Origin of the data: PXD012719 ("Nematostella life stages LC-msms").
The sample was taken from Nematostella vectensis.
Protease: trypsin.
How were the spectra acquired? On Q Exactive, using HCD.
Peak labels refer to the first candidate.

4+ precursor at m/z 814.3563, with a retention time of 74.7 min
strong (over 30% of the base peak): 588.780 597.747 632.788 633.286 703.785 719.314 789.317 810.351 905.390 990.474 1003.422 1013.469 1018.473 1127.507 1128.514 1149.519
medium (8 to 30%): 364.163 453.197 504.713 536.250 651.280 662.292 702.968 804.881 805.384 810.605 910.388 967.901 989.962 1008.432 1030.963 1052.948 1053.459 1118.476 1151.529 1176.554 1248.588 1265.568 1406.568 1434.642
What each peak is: 364.163 -> y3 | 453.197 -> b7^2 | 536.250 -> y5 | 651.280 -> y6 | 662.292 -> b5 | 719.314 -> b6 | 905.390 -> b7 | 1018.473 -> b8 | 1053.459 -> y19^2 | 1149.519 -> b9 | 1248.588 -> b10 | 1434.642 -> b12
Best candidate: RFENDGWLMVADNK(cm)GNPDGEHYDATC(cam)GK - long shot, 30%
Neutral mass: 3253.396 Da